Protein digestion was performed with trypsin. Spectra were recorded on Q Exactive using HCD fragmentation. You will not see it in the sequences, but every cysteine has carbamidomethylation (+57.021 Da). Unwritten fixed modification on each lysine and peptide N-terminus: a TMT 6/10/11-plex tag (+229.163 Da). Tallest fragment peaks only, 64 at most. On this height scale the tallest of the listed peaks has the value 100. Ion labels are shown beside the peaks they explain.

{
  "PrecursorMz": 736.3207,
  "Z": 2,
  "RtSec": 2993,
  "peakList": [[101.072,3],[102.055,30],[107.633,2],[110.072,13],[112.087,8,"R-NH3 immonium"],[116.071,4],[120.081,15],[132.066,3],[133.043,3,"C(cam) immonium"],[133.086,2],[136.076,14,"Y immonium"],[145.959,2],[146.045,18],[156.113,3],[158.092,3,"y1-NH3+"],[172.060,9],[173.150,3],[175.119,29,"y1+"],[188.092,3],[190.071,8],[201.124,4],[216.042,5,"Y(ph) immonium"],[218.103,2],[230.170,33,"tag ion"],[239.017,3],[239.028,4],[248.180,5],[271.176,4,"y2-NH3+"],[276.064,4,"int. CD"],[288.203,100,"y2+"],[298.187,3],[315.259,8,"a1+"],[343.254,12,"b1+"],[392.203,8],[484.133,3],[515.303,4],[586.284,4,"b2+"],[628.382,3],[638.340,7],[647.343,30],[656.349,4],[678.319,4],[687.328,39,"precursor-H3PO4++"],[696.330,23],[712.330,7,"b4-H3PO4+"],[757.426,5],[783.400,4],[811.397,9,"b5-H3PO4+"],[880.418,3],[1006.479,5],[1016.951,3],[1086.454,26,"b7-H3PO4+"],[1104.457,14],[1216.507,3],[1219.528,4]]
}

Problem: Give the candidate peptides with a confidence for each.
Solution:
1. LY[Phospho]GS[Phospho]VCDLR, probability 0.99

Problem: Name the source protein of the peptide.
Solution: Tandem C2 domains nuclear protein (TC2N, Q8N9U0), residues 153 to 161.